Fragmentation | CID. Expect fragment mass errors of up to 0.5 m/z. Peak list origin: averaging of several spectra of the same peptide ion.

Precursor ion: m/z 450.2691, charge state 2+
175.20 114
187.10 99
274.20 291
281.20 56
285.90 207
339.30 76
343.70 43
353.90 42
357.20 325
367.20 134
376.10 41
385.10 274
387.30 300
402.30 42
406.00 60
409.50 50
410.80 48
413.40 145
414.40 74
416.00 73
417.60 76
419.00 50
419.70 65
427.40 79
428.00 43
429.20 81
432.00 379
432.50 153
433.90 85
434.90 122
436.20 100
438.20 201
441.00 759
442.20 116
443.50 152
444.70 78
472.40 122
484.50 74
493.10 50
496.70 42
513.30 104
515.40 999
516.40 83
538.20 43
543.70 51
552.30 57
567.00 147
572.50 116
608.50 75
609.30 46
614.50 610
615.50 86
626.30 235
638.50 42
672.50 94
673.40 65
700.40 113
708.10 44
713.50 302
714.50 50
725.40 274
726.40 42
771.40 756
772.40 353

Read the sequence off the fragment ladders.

Neutral precursor mass: 898.524 Da, from m/z 450.2691 at charge 2+.

y series, read from the C-terminus, beginning at water plus a proton (19.018):
y1 175.20: +156.18 = R
y2 274.20: +99.00 = V
y3 387.30: +113.10 = L/I
y4 515.40: +128.10 = K/Q
y5 614.50: +99.10 = V
y6 713.50: +99.00 = V
What is left from the last y ion to MH+: 186.03 = a gap that fits W, or A + D, or E + G, or S + V (order open)

The b ladder begins at 1.007 (a proton) and is read from the N-terminus:
b(n) 187.10: +186.09 = a gap that fits W, or A + D, or E + G, or S + V (order open)
b(n) 385.10: +198.00 = a gap that fits P + T, or V + V (order open)
b(n) 513.30: +128.20 = K/Q
b(n) 626.30: +113.00 = L/I
b(n) 725.40: +99.10 = V
MH+ minus water minus the last b ion: 156.12 = R

That gives (186.09 Da)VV(K/Q)LVR; these steps do not settle the rest. L is written for L/I.

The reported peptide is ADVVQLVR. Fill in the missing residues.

186.09 Da is AD, whose residues add up to 186.064.
The whole peptide comes to 898.524 Da, against 898.524 measured.

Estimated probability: 0.99
Fragment assignments: y1 +R = 175.20, y2 +V = 274.20, y3 +L = 387.30, y4 +Q = 515.40, y5 +V = 614.50, y6 +V = 713.50, y6²⁺ = 357.20, b2 +AD = 187.10, b4 +VV = 385.10, b5 +Q = 513.30, b6 +L = 626.30, b7 +V = 725.40, b4-H2O = 367.20, b6-H2O = 608.50, precursor-H2O²⁺ = 441.00, y4+i = 516.40, y5+i = 615.50, y6+i = 714.50, b7+i = 726.40